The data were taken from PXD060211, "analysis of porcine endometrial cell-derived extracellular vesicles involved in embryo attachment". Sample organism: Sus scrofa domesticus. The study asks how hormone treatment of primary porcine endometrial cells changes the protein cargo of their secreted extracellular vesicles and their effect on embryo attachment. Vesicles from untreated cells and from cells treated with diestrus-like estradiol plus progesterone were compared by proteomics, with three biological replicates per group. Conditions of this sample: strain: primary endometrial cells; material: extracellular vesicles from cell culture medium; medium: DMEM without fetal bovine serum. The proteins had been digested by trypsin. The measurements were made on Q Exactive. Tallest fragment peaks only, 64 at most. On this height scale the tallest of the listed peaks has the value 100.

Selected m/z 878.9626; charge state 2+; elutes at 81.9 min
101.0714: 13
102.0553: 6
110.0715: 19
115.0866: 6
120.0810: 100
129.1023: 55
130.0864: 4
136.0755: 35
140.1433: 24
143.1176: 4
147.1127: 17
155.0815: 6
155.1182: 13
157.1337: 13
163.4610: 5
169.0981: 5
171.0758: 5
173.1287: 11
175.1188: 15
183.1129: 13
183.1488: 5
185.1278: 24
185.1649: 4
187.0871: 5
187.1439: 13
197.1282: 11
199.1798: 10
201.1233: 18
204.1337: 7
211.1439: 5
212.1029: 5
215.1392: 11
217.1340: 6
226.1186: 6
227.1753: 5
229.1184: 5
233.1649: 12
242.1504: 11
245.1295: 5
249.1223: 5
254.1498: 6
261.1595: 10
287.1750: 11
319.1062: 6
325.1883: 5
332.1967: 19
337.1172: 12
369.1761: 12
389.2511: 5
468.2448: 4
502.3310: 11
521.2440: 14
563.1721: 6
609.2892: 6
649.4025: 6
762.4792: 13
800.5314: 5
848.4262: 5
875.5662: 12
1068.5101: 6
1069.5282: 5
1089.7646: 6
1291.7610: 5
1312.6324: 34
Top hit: IAFLPFGYLVDQW(diox)R [85%]
Mods: dioxidation on W13 | Elemental formula: C86H121N19O21 | Calculated monoisotopic mass: 1755.8984 Da | Matched intensity: 36% | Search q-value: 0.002 | Measured neutral mass: 1755.911 Da | Residues the ladder does not order: I1-A2, P5-F6, G7-Y8, L9-D11, Q12-W13
Peak assignments: 120.0810 Imm-F; 136.0755 Imm-Y; 1312.6324 y10; 185.1278 b2; 332.1967 b3; 175.1188 y1; 521.2440 y3; 101.0714 Imm-Q; 157.1337 a2; 1068.5101 y8; 848.4262 y6